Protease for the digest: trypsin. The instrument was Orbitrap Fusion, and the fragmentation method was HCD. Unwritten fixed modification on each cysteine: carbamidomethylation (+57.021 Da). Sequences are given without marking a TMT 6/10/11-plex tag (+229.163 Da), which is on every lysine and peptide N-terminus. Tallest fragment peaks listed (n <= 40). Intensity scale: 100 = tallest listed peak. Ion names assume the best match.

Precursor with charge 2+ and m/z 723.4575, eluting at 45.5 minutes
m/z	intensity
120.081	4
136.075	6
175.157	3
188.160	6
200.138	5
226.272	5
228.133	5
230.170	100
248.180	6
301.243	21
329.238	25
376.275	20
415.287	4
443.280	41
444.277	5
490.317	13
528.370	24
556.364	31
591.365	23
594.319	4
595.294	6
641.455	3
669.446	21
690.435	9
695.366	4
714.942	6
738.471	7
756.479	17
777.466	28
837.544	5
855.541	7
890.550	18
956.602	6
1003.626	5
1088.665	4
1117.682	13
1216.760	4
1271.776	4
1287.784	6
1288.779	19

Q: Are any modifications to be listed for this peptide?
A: No modification to report.

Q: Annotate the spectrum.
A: 376.28 = y1 +K, 490.32 = y2 +N, 591.37 = y3 +T, 690.44 = y4 +V, 777.47 = y5 +S, 890.55 = y6 +I, 1003.63 = y7 +I, 1117.68 = y8 +N, 329.24 = b1 +V, 443.28 = b2 +N, 556.36 = b3 +I, 669.45 = b4 +I, 756.48 = b5 +S, 855.54 = b6 +V, 956.60 = b7 +T, 738.47 = b5-H2O, 837.54 = b6-H2O, 301.24 = a1, 415.29 = a2, 528.37 = a3, 641.46 = a4, 714.94 = precursor-NH3++, 200.14 = internal NI-CO, 228.13 = internal NI, 230.17 = whole tag

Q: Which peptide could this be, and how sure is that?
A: {"VNIISVTNK": 0.99}

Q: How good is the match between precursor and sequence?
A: By calculation the m/z is 723.4582, which means an error of -1.0 ppm.